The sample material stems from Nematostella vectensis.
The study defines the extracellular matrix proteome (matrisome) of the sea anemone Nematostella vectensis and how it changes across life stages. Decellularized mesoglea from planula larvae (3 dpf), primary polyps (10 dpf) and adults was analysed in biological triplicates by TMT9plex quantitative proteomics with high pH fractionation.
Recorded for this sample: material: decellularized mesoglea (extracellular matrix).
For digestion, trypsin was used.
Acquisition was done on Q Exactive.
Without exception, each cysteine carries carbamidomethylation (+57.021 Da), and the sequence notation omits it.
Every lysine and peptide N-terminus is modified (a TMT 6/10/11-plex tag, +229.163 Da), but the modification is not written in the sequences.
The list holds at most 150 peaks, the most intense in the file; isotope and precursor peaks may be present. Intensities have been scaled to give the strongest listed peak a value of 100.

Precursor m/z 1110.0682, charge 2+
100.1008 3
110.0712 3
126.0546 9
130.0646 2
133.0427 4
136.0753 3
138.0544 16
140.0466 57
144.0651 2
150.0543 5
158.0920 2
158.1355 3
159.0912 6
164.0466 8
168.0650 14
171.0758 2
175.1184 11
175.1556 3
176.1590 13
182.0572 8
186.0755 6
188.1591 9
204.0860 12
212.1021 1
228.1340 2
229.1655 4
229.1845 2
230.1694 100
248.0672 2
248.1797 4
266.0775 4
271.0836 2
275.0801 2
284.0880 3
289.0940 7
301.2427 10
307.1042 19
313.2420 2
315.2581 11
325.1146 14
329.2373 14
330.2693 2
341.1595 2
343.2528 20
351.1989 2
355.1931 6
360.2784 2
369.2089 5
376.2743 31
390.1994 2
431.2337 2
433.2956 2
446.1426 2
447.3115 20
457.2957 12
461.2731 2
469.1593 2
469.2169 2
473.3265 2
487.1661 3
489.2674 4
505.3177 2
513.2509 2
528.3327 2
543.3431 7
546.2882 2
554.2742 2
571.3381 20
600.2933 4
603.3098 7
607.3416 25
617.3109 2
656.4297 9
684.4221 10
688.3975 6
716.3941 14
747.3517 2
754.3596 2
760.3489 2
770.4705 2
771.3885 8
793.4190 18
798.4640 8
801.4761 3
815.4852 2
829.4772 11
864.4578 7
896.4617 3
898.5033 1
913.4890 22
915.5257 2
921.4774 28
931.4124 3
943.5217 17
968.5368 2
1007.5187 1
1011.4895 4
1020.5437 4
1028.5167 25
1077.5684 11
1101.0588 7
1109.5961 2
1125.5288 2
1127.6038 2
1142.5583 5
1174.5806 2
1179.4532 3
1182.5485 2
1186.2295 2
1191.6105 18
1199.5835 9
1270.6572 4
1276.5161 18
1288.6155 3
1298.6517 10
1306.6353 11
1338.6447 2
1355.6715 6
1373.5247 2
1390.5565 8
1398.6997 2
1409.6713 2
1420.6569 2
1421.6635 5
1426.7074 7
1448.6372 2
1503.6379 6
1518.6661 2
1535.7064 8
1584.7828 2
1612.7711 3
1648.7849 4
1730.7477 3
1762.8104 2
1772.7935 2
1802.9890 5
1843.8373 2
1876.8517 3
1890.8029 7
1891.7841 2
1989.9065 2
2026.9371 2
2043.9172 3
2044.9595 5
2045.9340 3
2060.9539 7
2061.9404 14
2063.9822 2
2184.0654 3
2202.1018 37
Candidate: LNNLNDDNGVGAWCAK
Chance of being right: 0.99
Not ruled out: none
Modifications: only the fixed ones | Error: +0.5 ppm | Bond coverage: 15 of 15 | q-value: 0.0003 | Protein match: Uncharacterized protein (NEMVEDRAFT_v1g209643, A7SBC1) | Protein's organism: Nematostella vectensis | Observed mass: 2218.122 Da
Assigned peaks: cleaved tag at 230.1694, y1 at 376.2743, y6 at 921.4774, y3 at 607.3416, b7 at 1028.5167, b6 at 913.4890, y2 at 447.3115, b1 at 343.2528, b3 at 571.3381, y4 at 793.4190, y9 at 1191.6105, b2 at 457.2957, a1 at 315.2581, y8 at 1077.5684, y10 at 1306.6353, b4 at 684.4221, b10 at 1298.6517, a4 at 656.4297, b9 at 1199.5835, b5 at 798.4640, y12 at 1535.7064, precursor-18^2+ at 1101.0588, b12 at 1426.7074, a3 at 543.3431, y5 at 864.4578, immonium W at 159.0912, b11 at 1355.6715, b8 at 1142.5583, y11 at 1421.6635, a10 at 1270.6572, y7 at 1020.5437, y13 at 1648.7849, immonium C(cam) at 133.0427, b7-17 at 1011.4895, y10-18 at 1288.6155, b6-17 at 896.4617, y12-17 at 1518.6661, y9-17 at 1174.5806, b8-17 at 1125.5288, b12-17 at 1409.6713, b15 at 1843.8373, b11-17 at 1338.6447, b9-17 at 1182.5485, a5 at 770.4705, internal NL at 228.1340